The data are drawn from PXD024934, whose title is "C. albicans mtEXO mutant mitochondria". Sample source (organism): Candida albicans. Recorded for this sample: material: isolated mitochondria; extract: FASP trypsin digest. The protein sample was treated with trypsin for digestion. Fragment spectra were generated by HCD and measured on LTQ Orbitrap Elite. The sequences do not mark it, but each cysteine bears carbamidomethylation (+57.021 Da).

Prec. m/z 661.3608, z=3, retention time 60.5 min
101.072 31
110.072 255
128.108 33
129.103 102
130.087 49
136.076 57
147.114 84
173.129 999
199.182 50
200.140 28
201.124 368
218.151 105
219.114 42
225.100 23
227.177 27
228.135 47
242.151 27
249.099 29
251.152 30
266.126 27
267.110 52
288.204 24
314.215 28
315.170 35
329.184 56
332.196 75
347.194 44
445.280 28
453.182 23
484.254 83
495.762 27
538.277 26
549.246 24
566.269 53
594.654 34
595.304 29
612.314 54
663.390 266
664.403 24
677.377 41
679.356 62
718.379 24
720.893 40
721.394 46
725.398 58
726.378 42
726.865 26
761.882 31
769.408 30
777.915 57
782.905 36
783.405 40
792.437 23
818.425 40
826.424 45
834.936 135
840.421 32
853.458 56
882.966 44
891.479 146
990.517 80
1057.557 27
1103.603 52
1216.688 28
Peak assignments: [(147.11, "y(1) +K"), (218.15, "y(2) +A"), (347.19, "y(3) +E"), (484.25, "y(4) +H"), (612.31, "y(5) +Q"), (725.40, "y(6) +I"), (853.46, "y(7) +Q"), (990.52, "y(8) +H"), (495.76, "y(8)++"), (1103.60, "y(9) +L"), (1216.69, "y(10) +L"), (677.38, "y(11)++ +H"), (720.89, "y(12)++ +S"), (777.92, "y(13)++ +N"), (834.94, "y(14)++ +N"), (891.48, "y(15)++ +L"), (594.65, "y(15)+++"), (201.12, "b(2) +SL"), (882.97, "b(15)++"), (129.10, "y(1)-H2O"), (130.09, "y(1)-NH3"), (200.14, "y(2)-H2O"), (329.18, "y(3)-H2O"), (769.41, "y(13)-NH3++"), (826.42, "y(14)-NH3++"), (173.13, "a(2)"), (199.18, "internal-LL-CO"), (225.10, "internal-SH"), (227.18, "internal-LL"), (228.14, "internal-LN"), (242.15, "internal-QI"), (249.10, "internal-HE-H2O"), (251.15, "internal-HL"), (266.13, "internal-HQ"), (267.11, "internal-HE"), (101.07, "imm Q"), (110.07, "imm H"), (721.39, "y(12)++ M+1")]
Potential peptides:
1) SLLNNSHLLHQIQHEAK | 99%
Calculated monoisotopic mass: 1981.0494 Da; Precursor mass error: +5.7 ppm; Cleavages seen: 15 of 16; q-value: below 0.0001; Organism: Candida albicans; Neutral mass: 1981.061 Da; Order not shown by the fragments: S1-L2